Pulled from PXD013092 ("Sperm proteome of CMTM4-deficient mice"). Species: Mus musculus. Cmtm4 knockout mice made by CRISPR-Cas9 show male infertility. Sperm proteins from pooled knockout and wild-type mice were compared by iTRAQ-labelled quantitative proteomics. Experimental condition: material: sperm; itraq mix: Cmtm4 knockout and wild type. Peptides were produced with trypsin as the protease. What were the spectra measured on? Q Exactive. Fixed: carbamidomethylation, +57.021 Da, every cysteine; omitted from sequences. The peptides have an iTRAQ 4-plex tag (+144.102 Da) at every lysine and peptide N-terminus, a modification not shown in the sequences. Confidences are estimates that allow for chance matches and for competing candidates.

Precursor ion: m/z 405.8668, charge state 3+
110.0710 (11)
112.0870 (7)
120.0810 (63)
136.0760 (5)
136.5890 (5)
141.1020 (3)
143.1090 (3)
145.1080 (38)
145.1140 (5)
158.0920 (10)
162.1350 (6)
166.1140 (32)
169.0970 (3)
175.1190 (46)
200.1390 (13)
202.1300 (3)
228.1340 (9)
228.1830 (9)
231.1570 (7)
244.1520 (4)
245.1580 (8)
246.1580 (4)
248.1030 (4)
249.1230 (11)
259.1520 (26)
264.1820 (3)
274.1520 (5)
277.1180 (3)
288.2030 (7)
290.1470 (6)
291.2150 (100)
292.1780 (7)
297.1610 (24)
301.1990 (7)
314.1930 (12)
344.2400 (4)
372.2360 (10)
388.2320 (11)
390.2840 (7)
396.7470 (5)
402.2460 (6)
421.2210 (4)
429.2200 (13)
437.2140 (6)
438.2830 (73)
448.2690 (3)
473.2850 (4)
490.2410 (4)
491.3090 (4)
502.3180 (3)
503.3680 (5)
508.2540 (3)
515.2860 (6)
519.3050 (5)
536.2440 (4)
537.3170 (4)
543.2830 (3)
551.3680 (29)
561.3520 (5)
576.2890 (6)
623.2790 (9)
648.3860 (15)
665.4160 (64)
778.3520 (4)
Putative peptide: FESDFDRR 99%
Modifications: only the fixed ones | Formula: C50[13C]3H78N15[15N]O17 | Calculated monoisotopic mass: 1214.5802 Da | Share of listed intensity explained: 34% | Backbone bonds with an ion: 6 of 7 | From protein: Centrosome and spindle pole associated protein 1 (Cspp1, B2RX88) | Location: 286-293 | Protein's organism: Mus musculus | Neutral mass: 1214.579 Da
Peak annotations: 112.0870: imm. R-17, 120.0810: imm. F, 145.1080: tag ion, 158.0920: y1-17, 166.1140: y2^2, 175.1190: y1, 264.1820: a1, 292.1780: b1, 297.1610: y4^2, 314.1930: y2-17, 421.2210: b2, 429.2200: y3-17, 490.2410: b3-18, 508.2540: b3, 576.2890: y4-17, 623.2790: b4, 778.3520: y6-17